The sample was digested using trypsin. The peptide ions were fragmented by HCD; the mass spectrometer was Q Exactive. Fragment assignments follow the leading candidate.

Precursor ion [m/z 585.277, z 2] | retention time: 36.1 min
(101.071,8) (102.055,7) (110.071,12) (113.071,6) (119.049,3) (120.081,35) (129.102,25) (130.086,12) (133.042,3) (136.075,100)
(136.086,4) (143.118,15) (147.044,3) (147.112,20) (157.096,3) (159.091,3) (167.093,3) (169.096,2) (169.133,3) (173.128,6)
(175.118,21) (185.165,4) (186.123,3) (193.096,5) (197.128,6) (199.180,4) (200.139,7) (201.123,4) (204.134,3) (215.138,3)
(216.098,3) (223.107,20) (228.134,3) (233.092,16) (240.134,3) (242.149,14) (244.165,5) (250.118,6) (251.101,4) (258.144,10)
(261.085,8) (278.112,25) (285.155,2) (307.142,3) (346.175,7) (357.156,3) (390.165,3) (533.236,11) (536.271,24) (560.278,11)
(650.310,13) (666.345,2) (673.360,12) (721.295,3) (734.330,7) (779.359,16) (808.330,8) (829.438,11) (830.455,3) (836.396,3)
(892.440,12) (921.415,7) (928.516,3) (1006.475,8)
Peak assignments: y1 +K (147.112); y4 +PYE (536.271); y5 +N (650.310); y6 +E (779.359); y7 +I (892.440); y8 +N (1006.475); b2 +YN (278.112); y1-H2O (129.102); y1-NH3 (130.086); y2-H2O (258.144); b2-NH3 (261.085); a2 (250.118); NI-CO internal (200.139); NI internal (228.134); PYE internal (390.165); imm(E) (102.055); imm(Y) (136.075)
Assignment: YNIENPYEK, very high
PTMs: none
Elemental formula: C53H76N12O18
Share of listed intensity explained: 48%
Bond coverage: 6 of 8
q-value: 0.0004
Residues the ladder does not order: P6-E8